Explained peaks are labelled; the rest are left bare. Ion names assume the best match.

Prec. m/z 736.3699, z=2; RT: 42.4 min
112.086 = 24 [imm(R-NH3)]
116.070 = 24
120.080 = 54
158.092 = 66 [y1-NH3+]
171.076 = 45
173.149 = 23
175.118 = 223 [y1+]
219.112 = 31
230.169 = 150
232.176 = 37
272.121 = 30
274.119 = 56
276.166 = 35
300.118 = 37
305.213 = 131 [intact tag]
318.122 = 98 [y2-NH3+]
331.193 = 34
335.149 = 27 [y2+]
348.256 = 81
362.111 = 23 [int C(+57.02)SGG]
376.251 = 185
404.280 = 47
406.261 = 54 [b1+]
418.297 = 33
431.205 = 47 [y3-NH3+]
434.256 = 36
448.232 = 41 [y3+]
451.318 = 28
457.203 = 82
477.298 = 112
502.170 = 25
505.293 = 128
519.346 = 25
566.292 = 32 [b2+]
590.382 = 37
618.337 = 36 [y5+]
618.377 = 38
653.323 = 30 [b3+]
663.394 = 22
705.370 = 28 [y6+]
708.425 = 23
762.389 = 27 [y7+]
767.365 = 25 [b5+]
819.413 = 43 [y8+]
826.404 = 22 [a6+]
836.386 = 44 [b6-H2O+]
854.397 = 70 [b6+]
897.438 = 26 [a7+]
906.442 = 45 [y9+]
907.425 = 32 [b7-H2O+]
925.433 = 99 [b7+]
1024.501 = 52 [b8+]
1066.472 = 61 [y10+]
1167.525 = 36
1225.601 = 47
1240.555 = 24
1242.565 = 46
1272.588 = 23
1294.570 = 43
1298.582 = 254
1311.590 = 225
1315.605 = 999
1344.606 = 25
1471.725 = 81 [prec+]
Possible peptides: {"(+304.21)-TC(+57.02)SGGSAVLC(+57.02)R": 0.99}
Mods: a TMTpro tag on the N-terminus, carbamidomethylation on C2 and carbamidomethylation on C10 | Molecular formula: C52[13C]7H103N17[15N]2O20S2 | Theoretical neutral mass: 1470.7244 Da | Error: +0.6 ppm | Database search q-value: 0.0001 | Source protein: Prosaposin (Psap, Q61207) | Measured neutral mass: 1470.725 Da

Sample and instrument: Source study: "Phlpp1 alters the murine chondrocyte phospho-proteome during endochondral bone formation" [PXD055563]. Sample source (organism): Mus musculus. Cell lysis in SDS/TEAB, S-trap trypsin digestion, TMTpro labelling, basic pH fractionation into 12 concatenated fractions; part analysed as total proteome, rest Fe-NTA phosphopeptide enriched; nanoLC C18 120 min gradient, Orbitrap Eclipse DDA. Recorded for this sample: material: chondrocytes; extract: total protein (unenriched); fraction: 11. Peptides were produced with trypsin as the protease.